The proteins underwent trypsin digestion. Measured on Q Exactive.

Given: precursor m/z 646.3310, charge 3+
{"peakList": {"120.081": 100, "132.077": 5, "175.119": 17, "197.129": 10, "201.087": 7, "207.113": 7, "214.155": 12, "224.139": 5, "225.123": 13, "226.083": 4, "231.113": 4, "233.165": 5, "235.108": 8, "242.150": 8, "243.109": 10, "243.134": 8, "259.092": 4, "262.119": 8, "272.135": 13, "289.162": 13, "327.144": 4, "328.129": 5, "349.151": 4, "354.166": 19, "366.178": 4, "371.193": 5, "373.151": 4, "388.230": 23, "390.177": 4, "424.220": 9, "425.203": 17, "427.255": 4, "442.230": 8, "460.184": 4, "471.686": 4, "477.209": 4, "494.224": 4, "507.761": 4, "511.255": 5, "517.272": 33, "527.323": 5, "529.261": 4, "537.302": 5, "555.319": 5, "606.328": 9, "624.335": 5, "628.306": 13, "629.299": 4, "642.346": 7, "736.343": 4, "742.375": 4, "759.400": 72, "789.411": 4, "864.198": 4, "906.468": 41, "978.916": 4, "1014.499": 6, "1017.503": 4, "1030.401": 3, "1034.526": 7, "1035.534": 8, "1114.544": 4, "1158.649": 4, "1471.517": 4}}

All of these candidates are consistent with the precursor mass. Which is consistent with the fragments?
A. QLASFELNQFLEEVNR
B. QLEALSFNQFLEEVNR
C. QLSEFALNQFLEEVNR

The answer is B.

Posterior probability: 0.99
Annotation: 175.119 y1, 289.162 y2, 388.230 y3, 517.272 y4, 759.400 y6, 906.468 y7, 1034.526 y8, 242.150 b2, 371.193 b3, 442.230 b4, 555.319 b5, 642.346 b6, 789.411 b7, 272.135 y2-17, 628.306 y5-18, 742.375 y6-17, 1017.503 y8-17, 224.139 b2-18, 225.123 b2-17, 354.166 b3-17, 424.220 b4-18, 425.203 b4-17, 537.302 b5-18, 624.335 b6-18, 214.155 a2, 201.087 EA internal, 207.113 SF-28 internal, 235.108 SF internal, 243.109 NQ internal, 243.134 LE internal, 259.092 EE internal, 262.119 FN internal, 349.151 SFN internal, 390.177 FNQ internal, 427.255 LEAL internal, 477.209 SFNQ internal, 120.081 immonium F, 1035.534 y8 iso1